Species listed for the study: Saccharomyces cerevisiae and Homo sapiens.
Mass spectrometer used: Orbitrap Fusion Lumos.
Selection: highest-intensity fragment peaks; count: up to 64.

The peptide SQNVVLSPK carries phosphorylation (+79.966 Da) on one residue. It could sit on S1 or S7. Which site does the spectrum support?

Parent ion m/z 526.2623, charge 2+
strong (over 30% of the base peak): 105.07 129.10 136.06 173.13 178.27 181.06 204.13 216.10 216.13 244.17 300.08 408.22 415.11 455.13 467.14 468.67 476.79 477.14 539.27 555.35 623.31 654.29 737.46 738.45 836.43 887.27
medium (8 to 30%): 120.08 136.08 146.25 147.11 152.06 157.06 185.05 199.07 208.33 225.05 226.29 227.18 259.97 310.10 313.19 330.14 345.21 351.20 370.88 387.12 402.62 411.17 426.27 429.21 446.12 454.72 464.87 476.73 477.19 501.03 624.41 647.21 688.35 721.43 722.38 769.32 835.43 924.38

The site is S7, that is, SQNVVLS(+79.97)PK. It is S7, and not S1, that fits b2+ at 216.10, y5+ at 623.31 and y7+ at 836.43.

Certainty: secure
Assigned peaks: 147.11 [y1+] | 244.17 [y2+] | 411.17 [y3+] | 623.31 [y5+] | 722.38 [y6+] | 836.43 [y7+] | 216.10 [b2+] | 330.14 [b3+] | 429.21 [b4+] | 129.10 [y1-H2O+] | 313.19 [y3-H3PO4+] | 426.27 [y4-H3PO4+] | 624.41 [y6-H3PO4+] | 738.45 [y7-H3PO4+] | 199.07 [b2-NH3+]